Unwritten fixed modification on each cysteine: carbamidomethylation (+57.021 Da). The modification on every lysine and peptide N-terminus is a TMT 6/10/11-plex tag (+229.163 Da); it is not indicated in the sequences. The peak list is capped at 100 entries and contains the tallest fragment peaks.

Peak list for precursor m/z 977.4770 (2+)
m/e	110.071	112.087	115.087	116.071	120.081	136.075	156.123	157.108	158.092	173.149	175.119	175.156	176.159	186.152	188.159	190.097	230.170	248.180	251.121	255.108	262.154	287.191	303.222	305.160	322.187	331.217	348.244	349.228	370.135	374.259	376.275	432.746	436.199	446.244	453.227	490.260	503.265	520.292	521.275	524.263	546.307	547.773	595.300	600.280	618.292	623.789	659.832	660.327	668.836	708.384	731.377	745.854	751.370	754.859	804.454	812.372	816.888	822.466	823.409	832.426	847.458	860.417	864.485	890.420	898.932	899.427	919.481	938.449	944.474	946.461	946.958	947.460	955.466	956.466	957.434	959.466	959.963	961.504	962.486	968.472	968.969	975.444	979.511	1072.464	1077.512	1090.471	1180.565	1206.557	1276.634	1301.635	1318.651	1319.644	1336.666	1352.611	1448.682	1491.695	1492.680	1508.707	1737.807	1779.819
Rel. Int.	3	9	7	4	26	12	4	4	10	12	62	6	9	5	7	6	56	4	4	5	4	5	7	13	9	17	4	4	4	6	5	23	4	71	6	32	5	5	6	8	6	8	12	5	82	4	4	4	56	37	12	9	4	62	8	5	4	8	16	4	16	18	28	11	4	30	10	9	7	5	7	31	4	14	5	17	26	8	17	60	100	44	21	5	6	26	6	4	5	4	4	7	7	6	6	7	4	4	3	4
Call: TDGDIEDDRLAAMFR [almost certain, 99%]
Elemental formula: C79[13C]4H133N22[15N]O29S
Precursor error: -3.6 ppm
Bonds covered: 14 of 14
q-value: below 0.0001
Neutral mass: 1952.939 Da
Identified fragments:
112.09 imm(R-17)
120.08 imm(F)
157.11 y1-18
158.09 y1-17
175.12 y1
230.17 cleaved tag
303.22 a1
305.16 y2-17
322.19 y2
331.22 b1
432.75 y7^2+
436.20 y3-17
446.24 b2
453.23 y3
490.26 y8^2+
503.27 b3
524.26 y4
547.77 y9^2+
595.30 y5
600.28 b4-18
618.29 b4
623.79 b9^2+
659.83 y11-18^2+
660.33 y11-17^2+
668.84 y11^2+
708.38 y6
731.38 b5
745.85 y13-18^2+
751.37 b12^2+
754.86 y13^2+
812.37 y14^2+
816.89 b13^2+
832.43 a6
847.46 y7-17
860.42 b6
864.49 y7
890.42 b14^2+
957.43 b7-18
961.50 y8-18
962.49 y8-17
968.47 prec-18^2+
968.97 prec-17^2+
975.44 b7
979.51 y8
1072.46 b8-18
1077.51 y9-17
1090.47 b8
1206.56 y10-17
1318.65 y11-18
1319.64 y11-17
1336.67 y11
1491.70 y13-17
1508.71 y13

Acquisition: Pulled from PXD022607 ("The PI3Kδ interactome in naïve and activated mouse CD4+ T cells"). The sample derives from Mus musculus. Conditions of this sample: material: CD4+ T cell blasts; extract: streptavidin affinity purification; mixed: p110δ-AviTag vs control pull-down, unstimulated vs TCR-stimulated. Protease: trypsin. Mass spectrometer: Q Exactive Plus. Fragmentation method: HCD.